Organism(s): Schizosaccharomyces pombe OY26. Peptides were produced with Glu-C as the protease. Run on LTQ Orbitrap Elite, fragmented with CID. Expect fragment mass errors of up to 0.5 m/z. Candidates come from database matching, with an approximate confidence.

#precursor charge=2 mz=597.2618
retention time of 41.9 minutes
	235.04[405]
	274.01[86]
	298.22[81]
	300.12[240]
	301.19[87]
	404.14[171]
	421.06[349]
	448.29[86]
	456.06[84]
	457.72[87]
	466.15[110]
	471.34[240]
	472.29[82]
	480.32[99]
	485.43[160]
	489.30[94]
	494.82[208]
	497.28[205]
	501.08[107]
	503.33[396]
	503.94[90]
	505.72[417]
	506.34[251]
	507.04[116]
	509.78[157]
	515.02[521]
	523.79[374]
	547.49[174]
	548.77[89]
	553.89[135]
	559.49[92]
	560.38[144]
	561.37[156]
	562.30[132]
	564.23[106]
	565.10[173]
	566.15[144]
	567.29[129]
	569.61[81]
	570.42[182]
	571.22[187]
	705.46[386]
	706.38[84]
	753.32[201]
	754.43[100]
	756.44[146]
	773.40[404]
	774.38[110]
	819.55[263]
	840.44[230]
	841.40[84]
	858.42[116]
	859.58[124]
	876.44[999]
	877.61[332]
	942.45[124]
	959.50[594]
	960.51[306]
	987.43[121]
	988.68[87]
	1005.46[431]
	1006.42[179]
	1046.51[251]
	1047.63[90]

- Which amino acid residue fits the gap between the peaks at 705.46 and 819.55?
  Peak-to-peak difference 114.09; matches asparagine (N), residue mass 114.04.

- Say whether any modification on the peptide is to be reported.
  None to report.

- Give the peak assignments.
  235.04 is y(2) +SE, 421.06 is y(3) +W, 705.46 is y(5) +QR, 819.55 is y(6) +N, 876.44 is y(7) +G, 1005.46 is y(8) +E, 503.33 is y(8)^2, 553.89 is y(9)^2 +T, 489.30 is b(5), 773.40 is b(7) +QR, 959.50 is b(8) +W, 1046.51 is b(9) +S, 523.79 is b(9)^2, 858.42 is y(7)-18, 987.43 is y(8)-18, 300.12 is b(3)-18, 942.45 is b(8)-17, 706.38 is y(5) M+1, 774.38 is b(7) M+1, 877.61 is y(7) M+1, 960.51 is b(8) M+1, 1006.42 is y(8) M+1, 1047.63 is b(9) M+1

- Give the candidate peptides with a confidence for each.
  STEGNQRWSE
Match probability: 0.99

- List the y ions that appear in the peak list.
  y2, y3, y5, y6, y7, y8 and y9.

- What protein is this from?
  Heat shock protein 16 (hsp16, O14368), residues 85 to 94.